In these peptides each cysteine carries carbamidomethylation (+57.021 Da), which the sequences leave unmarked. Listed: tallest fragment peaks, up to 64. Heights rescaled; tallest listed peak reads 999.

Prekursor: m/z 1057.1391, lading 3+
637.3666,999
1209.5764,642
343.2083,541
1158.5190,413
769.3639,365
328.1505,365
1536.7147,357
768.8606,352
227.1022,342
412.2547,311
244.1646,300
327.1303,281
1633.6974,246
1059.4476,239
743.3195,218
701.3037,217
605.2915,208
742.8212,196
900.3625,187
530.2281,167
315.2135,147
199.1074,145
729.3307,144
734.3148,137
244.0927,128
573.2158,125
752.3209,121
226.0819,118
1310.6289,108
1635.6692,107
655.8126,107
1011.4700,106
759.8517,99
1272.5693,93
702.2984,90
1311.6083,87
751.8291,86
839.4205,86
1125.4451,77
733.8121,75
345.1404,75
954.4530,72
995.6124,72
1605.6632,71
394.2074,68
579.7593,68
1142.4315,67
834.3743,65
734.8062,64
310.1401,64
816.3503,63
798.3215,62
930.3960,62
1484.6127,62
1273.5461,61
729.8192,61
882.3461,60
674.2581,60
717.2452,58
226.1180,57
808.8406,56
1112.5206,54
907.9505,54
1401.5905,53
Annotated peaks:
mz,ion
244.1646,y2 +PK
412.2547,y4 +PA
637.3666,y6 +PQ
839.4205,y8 +SD
954.4530,y9 +D
1011.4700,y10 +G
1112.5206,y11 +T
1209.5764,y12 +P
605.2915,y12^2+
1310.6289,y13 +T
655.8126,y13^2+
1536.7147,y15 +PE
768.8606,y15^2+
834.3743,y16^2+ +M
1401.5905,b13
701.3037,b13^2+
751.8291,b14^2+ +T
1633.6974,b15 +M
930.3960,b17^2+ +PE
759.8517,y15-18^2+
1311.6083,y25-17^2+
1142.4315,b11-17
1484.6127,b14-18
742.8212,b14-18^2+
743.3195,b14-17^2+
808.8406,b15-17^2+
199.1074,internal TP
226.0819,internal NE-18
226.1180,internal PQ
227.1022,internal PE
244.0927,internal NE
310.1401,internal PET-18
328.1505,internal PET
394.2074,internal PQPA
573.2158,internal PTGDSD
769.3639,y15^2+ M+1
Best match: ESNEANEANEANKTMPETPTGDSDPQPAPK
Probability correct: 0.85
Runners-up: none of these [0.15]
Mods: none | Elemental formula: C128H201N37O55S | Precursor neutral mass: 3168.395 Da | Residues the ladder does not order: E1-K13, P16-E17, S23-D24, P25-Q26, P27-A28, P29-K30

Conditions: This sample is of Homo sapiens origin. Recorded for this sample: material: ejaculated spermatozoa. Fragmentation: HCD.